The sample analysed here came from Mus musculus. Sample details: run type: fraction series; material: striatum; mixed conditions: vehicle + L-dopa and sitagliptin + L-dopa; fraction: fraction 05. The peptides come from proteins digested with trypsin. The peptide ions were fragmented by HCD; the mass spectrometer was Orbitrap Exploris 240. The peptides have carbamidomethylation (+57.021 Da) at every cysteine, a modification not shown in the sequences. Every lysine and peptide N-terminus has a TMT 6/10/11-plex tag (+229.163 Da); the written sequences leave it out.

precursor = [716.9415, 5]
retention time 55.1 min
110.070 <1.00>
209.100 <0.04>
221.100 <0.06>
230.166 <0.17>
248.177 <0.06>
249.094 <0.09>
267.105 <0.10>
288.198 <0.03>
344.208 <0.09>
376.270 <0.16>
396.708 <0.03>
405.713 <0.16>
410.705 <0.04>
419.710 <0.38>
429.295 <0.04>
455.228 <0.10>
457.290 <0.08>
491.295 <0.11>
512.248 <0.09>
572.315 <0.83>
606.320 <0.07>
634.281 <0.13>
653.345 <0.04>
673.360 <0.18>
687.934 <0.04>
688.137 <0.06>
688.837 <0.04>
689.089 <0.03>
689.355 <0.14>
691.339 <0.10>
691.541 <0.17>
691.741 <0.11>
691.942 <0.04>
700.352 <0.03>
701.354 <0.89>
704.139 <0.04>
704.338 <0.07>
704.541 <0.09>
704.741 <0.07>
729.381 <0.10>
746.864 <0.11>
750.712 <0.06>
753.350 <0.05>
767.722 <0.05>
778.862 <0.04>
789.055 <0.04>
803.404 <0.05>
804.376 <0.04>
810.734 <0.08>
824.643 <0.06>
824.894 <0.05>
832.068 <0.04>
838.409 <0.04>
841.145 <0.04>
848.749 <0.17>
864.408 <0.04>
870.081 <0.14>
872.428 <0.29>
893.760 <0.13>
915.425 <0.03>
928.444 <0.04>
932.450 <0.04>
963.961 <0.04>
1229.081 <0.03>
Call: NIDEHANEDVERM(+15.99)LLGNKCDM(+15.99)DDK
Confidence: 0.98
Modified residues: oxidation on M13 and oxidation on M21; Precursor mass error: -14.0 ppm; Cleavages seen: 13 of 23; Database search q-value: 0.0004; Source protein: Ras-related protein Rab-10 (Rab10, P61027); Location: 106-129; Organism: Mus musculus
Peak identities: immonium H = 110.070; internal HA = 209.100; tag ion = 230.166; internal EH-H2O = 249.094; internal EH = 267.105; b1 = 344.208; y1 = 376.270; b5-H2O²⁺ = 410.705; b5²⁺ = 419.710; a2 = 429.295; b6²⁺ = 455.228; b2 = 457.290; y2 = 491.295; b7²⁺ = 512.248; b3 = 572.315; y3 = 606.320; b9²⁺ = 634.281; a4 = 673.360; y4-CH4SO = 689.355; b4 = 701.354; prec-CH4SO⁵⁺ = 704.139; prec-CH4SO⁵⁺ isotope = 704.338; prec-CH4SO⁵⁺ 2nd isotope = 704.541; prec-CH4SO⁵⁺ 3rd isotope = 704.741; y9-CH4SO²⁺ = 746.864; y4 = 753.350; y9²⁺ = 778.862; y5-CH4SO = 804.376; b5 = 838.409